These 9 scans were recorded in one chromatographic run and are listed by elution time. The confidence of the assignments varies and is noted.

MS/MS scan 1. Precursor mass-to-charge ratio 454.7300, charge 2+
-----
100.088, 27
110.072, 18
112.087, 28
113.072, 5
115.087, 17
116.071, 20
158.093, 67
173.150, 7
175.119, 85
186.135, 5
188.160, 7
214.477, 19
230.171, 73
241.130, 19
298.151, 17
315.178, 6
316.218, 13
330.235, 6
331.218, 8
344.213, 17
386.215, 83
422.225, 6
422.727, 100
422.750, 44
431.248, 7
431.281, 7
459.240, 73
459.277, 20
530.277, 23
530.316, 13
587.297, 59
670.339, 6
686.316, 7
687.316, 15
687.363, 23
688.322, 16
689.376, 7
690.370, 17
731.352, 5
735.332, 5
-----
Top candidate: unidentified
Measured neutral mass: 907.445 Da

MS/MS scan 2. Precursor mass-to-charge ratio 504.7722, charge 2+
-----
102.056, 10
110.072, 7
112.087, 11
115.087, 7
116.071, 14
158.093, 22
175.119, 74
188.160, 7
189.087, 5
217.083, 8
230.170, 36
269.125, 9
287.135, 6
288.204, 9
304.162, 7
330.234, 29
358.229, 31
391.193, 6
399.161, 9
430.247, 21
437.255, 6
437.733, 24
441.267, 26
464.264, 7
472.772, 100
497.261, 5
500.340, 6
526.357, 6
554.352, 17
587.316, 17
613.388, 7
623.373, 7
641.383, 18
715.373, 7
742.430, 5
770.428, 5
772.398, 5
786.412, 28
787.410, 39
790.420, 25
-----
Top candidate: no reliable match
Measured neutral mass: 1007.530 Da

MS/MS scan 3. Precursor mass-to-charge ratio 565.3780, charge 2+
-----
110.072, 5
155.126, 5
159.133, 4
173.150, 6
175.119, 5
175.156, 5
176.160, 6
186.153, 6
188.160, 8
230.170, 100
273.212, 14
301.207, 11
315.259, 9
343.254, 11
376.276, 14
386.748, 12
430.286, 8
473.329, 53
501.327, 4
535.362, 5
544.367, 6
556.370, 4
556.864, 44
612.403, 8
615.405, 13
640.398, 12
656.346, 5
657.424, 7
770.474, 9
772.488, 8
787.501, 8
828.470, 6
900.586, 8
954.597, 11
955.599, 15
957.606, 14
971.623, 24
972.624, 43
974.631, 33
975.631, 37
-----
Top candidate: no reliable match
Measured neutral mass: 1128.741 Da

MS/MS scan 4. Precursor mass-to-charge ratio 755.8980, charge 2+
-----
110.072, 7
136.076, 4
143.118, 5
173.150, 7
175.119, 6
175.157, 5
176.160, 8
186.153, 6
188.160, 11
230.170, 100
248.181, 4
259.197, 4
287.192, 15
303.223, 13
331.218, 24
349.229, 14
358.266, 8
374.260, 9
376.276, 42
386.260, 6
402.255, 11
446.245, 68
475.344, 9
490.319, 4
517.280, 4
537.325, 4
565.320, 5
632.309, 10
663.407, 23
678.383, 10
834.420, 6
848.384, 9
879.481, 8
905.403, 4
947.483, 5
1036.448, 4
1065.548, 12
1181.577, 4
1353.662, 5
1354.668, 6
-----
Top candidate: not identified
Measured neutral mass: 1509.781 Da

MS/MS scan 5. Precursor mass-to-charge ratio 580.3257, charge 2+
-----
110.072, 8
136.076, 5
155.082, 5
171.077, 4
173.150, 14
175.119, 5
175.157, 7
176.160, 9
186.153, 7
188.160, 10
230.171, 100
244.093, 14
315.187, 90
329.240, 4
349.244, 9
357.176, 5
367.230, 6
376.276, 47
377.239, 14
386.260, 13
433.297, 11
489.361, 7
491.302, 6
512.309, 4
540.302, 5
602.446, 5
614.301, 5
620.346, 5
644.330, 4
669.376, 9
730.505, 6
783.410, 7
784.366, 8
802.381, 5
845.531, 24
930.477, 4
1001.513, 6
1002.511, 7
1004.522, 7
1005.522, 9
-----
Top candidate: none found
Measured neutral mass: 1158.637 Da

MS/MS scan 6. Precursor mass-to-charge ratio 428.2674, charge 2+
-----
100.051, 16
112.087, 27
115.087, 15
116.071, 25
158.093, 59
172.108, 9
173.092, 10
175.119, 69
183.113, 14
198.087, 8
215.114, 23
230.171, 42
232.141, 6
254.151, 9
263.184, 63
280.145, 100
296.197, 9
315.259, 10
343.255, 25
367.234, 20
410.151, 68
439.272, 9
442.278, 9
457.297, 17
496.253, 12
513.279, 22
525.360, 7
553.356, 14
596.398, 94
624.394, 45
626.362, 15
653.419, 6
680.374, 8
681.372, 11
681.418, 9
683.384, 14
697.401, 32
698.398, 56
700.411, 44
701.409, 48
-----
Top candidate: no reliable match
Measured neutral mass: 854.520 Da

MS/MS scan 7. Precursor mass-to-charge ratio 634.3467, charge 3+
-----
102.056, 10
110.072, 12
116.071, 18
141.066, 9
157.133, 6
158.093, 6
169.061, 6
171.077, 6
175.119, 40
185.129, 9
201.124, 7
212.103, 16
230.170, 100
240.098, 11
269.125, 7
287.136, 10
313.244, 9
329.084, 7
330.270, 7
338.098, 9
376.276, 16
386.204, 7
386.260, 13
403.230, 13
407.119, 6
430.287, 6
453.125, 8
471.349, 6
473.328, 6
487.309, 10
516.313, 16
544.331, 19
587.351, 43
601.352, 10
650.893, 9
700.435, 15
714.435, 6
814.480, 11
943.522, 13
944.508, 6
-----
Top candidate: unknown
Measured neutral mass: 1900.018 Da

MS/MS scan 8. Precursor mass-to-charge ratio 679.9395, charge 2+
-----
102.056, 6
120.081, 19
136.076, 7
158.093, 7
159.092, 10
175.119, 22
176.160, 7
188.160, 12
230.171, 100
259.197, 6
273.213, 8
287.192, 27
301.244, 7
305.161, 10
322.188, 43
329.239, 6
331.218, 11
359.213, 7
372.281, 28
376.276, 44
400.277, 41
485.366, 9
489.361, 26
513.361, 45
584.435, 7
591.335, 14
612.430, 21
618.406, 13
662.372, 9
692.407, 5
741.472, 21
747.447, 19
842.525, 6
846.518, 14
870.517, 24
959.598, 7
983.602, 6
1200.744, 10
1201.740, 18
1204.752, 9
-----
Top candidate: [TMT6plex]-AVLVPHHK[TMT6plex] [55%]
Measured neutral mass: 1357.864 Da
Identified fragments:
-----
102.056, 6 "unknown"
120.081, 19 "unknown"
136.076, 7 "unknown"
158.093, 7 "unknown"
159.092, 10 "unknown"
175.119, 22 "unknown"
176.160, 7 "unknown"
188.160, 12 "unknown"
230.171, 100 "cleaved tag"
259.197, 6 "unknown"
273.213, 8 "a1"
287.192, 27 "unknown"
301.244, 7 "unknown"
305.161, 10 "unknown"
322.188, 43 "unknown"
329.239, 6 "unknown"
331.218, 11 "unknown"
359.213, 7 "unknown"
372.281, 28 "a2"
376.276, 44 "y1"
400.277, 41 "b2"
485.366, 9 "a3"
489.361, 26 "unknown"
513.361, 45 "b3"
584.435, 7 "a4"
591.335, 14 "unknown"
612.430, 21 "b4"
618.406, 13 "unknown"
662.372, 9 "unknown"
692.407, 5 "unknown"
741.472, 21 "unknown"
747.447, 19 "y4"
842.525, 6 "unknown"
846.518, 14 "y5"
870.517, 24 "unknown"
959.598, 7 "y6"
983.602, 6 "b7"
1200.744, 10 "unknown"
1201.740, 18 "unknown"
1204.752, 9 "unknown"
-----

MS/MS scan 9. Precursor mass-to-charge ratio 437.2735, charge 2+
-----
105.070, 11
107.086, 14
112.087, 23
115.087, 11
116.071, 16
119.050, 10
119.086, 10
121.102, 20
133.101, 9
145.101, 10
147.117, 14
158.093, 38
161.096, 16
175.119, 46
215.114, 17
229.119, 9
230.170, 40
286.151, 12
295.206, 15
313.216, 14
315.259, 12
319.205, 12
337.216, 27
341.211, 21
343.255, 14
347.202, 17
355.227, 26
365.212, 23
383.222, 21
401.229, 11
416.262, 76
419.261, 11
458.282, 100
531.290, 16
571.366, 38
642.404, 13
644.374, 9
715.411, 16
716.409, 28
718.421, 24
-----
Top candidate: unassigned
Measured neutral mass: 872.532 Da

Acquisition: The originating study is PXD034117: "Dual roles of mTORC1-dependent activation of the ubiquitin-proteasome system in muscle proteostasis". Sample organism: Mus musculus. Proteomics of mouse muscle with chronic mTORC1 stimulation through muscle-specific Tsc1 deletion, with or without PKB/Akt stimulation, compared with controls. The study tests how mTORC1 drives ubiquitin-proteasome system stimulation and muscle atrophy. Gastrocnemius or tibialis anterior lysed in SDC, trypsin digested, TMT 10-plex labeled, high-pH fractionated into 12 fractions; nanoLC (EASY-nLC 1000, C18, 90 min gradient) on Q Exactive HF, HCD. Conditions of this sample: material: skeletal muscle. Protease: trypsin. These spectra were measured on Q Exactive HF.